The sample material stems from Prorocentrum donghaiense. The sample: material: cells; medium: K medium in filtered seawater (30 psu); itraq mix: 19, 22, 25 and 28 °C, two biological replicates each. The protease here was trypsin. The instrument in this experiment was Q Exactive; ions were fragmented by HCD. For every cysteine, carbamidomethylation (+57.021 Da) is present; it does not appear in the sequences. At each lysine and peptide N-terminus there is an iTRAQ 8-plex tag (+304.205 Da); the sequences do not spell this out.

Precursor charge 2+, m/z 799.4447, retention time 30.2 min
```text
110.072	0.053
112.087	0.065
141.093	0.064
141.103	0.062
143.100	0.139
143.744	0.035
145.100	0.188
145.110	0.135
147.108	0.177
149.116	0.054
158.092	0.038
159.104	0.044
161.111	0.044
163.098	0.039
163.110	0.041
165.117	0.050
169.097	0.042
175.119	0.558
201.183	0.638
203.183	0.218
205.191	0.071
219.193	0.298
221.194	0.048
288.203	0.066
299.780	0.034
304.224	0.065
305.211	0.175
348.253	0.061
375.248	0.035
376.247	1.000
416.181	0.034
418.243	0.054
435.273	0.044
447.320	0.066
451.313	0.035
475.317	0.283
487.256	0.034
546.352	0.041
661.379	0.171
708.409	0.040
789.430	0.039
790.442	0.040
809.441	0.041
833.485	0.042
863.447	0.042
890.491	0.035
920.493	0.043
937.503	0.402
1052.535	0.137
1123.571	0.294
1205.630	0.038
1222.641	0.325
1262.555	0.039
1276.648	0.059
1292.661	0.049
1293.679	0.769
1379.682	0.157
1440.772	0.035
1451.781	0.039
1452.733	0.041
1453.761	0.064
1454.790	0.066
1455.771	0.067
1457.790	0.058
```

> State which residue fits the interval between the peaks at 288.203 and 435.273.
Peak-to-peak difference 147.070; matches phenylalanine (F), residue mass 147.068.

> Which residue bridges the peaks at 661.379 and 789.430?
Observed 128.051, residue mass 128.059, matched to glutamine (Q).

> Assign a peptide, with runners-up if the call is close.
* AVAN(+0.98)QTTATFIR [99%]

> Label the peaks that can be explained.
b1 at 376.247; b10-NH3 at 1293.679; y1 at 175.119; y8 at 937.503; y11 at 1222.641; y10 at 1123.571; b2 at 475.317; tag ion at 305.211; b4 at 661.379; y9 at 1052.535; a2 at 447.320; y2 at 288.203; imm. R-NH3 at 112.087; a1 at 348.253; y3-NH3 at 418.243; b10-H2O at 1292.661; y3 at 435.273; y8-NH3 at 920.493; b3 at 546.352; y7 at 809.441; y6 at 708.409; precursor-H2O^2+ at 790.442; b5 at 789.430; y11-NH3 at 1205.630; y1-NH3 at 158.092; b6 at 890.491

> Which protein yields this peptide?
AAA+ ATPase domain-containing protein (PCOR1329_LOCUS32824, A0ABN9SV23, Prorocentrum cordatum), residues 196 to 207.

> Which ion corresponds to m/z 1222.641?
m/z 1222.641 is labelled y11, which refers to the last 11 residues (VANQTTATFIR), charge 1+.